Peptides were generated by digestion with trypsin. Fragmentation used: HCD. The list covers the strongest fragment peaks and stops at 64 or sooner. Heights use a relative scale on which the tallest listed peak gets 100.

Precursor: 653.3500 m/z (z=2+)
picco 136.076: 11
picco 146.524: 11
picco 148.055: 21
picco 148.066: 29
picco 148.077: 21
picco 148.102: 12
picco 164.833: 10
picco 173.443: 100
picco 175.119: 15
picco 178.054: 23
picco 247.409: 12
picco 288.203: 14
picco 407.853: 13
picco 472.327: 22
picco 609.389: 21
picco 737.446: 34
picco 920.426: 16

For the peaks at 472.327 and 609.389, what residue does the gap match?
Taking the difference yields 137.062, in agreement with histidine (H), residue mass 137.059.

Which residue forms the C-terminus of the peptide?
R, arginine.

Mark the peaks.
175.119 y1, 288.203 y2, 472.327 y4, 609.389 y5, 737.446 y6

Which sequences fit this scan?
1. (pyro)-QETQVQHALLR (prob. 0.99)

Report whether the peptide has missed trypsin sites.
Missed sites: 0.

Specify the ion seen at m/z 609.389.
What appears at m/z 609.389 is y5, namely the last 5 residues (HALLR), charge 1+.